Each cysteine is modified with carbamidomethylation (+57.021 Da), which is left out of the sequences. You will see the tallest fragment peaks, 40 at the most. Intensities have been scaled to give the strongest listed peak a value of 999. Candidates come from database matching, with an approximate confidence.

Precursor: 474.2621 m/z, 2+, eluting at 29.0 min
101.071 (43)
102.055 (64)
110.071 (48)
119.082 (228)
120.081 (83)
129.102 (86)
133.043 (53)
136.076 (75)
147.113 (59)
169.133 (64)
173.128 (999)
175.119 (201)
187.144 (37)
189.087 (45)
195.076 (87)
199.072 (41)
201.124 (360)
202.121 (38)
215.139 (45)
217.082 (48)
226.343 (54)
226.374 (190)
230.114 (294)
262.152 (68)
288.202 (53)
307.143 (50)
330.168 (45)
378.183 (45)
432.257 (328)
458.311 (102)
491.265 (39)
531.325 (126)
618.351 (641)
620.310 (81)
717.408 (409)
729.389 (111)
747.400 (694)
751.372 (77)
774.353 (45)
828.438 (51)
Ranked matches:
1) SLESVGISR [0.99]
Mods: none; Molecular formula: C39H70N12O15; Precursor mass error: +1.4 ppm; Share of listed intensity explained: 61%; Cleavages seen: 6 of 8; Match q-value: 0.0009; Protein match: Phosphatidylinositol 4-phosphate 3-kinase C2 domain-containing subunit beta (PIK3C2B, O00750); Taxon: Homo sapiens
Ions assigned: {"175.119": "y1", "262.152": "y2", "432.257": "y4", "531.325": "y5", "618.351": "y6", "747.400": "y7", "201.124": "b2", "330.168": "b3", "729.389": "y7-H2O", "173.128": "a2", "189.087": "int ES-CO", "199.072": "int ES-H2O", "217.082": "int ES", "102.055": "imm. E"}

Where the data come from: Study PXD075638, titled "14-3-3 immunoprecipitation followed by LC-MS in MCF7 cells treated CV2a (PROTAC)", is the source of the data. Sample species: Homo sapiens. The sample: strain: MCF7; material: cells; extract: pan-14-3-3 immunoprecipitation. The peptides come from proteins digested with trypsin. Instrument: Orbitrap Exploris 480; fragmentation: HCD.